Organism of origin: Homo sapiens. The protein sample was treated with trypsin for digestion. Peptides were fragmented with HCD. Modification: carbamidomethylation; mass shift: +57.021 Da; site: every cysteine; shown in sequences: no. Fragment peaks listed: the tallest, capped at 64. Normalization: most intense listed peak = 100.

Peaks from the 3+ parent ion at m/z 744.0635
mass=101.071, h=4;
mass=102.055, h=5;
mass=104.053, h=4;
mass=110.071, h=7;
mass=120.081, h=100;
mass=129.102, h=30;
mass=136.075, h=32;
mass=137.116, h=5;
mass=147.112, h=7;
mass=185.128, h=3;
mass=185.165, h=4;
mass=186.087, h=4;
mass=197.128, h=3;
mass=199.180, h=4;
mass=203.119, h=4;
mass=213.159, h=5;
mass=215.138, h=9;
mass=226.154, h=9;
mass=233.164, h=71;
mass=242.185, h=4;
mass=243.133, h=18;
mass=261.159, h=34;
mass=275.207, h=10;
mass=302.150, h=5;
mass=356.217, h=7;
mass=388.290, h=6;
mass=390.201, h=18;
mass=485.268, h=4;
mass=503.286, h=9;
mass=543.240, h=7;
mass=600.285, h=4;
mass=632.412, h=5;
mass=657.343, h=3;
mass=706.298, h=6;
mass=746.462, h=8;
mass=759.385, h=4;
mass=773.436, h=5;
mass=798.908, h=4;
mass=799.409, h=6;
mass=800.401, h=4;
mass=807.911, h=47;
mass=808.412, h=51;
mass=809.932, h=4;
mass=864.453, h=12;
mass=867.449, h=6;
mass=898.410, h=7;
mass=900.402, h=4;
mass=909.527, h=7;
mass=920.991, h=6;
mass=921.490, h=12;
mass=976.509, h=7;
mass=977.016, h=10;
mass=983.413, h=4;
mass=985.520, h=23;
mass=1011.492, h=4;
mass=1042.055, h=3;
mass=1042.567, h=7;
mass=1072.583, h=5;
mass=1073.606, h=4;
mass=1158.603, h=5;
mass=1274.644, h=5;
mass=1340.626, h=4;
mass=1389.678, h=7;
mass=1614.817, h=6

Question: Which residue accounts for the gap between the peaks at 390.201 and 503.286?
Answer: Delta = 113.085; match: leucine or isoleucine (L/I) (residue mass 113.084).

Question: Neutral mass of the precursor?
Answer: (m/z − 1.00728) × 3 = 2229.169 Da.

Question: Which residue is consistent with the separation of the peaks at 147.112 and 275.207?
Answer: Peak-to-peak difference 128.095; matches lysine (K), residue mass 128.095.

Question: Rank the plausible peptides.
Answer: FLELLPKDSDYYNMLLKK [0.99]

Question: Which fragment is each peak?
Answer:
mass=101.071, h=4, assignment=?;
mass=102.055, h=5, assignment=imm E;
mass=104.053, h=4, assignment=imm M;
mass=110.071, h=7, assignment=?;
mass=120.081, h=100, assignment=imm F;
mass=129.102, h=30, assignment=y1-H2O;
mass=136.075, h=32, assignment=imm Y;
mass=137.116, h=5, assignment=?;
mass=147.112, h=7, assignment=y1;
mass=185.128, h=3, assignment=?;
mass=185.165, h=4, assignment=?;
mass=186.087, h=4, assignment=?;
mass=197.128, h=3, assignment=?;
mass=199.180, h=4, assignment=?;
mass=203.119, h=4, assignment=?;
mass=213.159, h=5, assignment=?;
mass=215.138, h=9, assignment=internal LE-CO;
mass=226.154, h=9, assignment=internal PK;
mass=233.164, h=71, assignment=a2;
mass=242.185, h=4, assignment=internal LK;
mass=243.133, h=18, assignment=internal LE;
mass=261.159, h=34, assignment=b2;
mass=275.207, h=10, assignment=y2;
mass=302.150, h=5, assignment=?;
mass=356.217, h=7, assignment=internal LEL;
mass=388.290, h=6, assignment=y3;
mass=390.201, h=18, assignment=b3;
mass=485.268, h=4, assignment=?;
mass=503.286, h=9, assignment=b4;
mass=543.240, h=7, assignment=internal PKDSD;
mass=600.285, h=4, assignment=?;
mass=632.412, h=5, assignment=y5;
mass=657.343, h=3, assignment=y16^3;
mass=706.298, h=6, assignment=internal PKDSDY;
mass=746.462, h=8, assignment=y6;
mass=759.385, h=4, assignment=y12^2;
mass=773.436, h=5, assignment=?;
mass=798.908, h=4, assignment=y13-H2O^2;
mass=799.409, h=6, assignment=y13-H2O^2+i;
mass=800.401, h=4, assignment=?;
mass=807.911, h=47, assignment=y13^2;
mass=808.412, h=51, assignment=y13^2+i;
mass=809.932, h=4, assignment=?;
mass=864.453, h=12, assignment=y14^2;
mass=867.449, h=6, assignment=?;
mass=898.410, h=7, assignment=?;
mass=900.402, h=4, assignment=?;
mass=909.527, h=7, assignment=y7;
mass=920.991, h=6, assignment=y15^2;
mass=921.490, h=12, assignment=y15^2+i;
mass=976.509, h=7, assignment=y16-H2O^2;
mass=977.016, h=10, assignment=y16-H2O^2+i;
mass=983.413, h=4, assignment=?;
mass=985.520, h=23, assignment=y16^2;
mass=1011.492, h=4, assignment=?;
mass=1042.055, h=3, assignment=y17^2;
mass=1042.567, h=7, assignment=?;
mass=1072.583, h=5, assignment=y8;
mass=1073.606, h=4, assignment=?;
mass=1158.603, h=5, assignment=b10;
mass=1274.644, h=5, assignment=y10;
mass=1340.626, h=4, assignment=?;
mass=1389.678, h=7, assignment=y11;
mass=1614.817, h=6, assignment=y13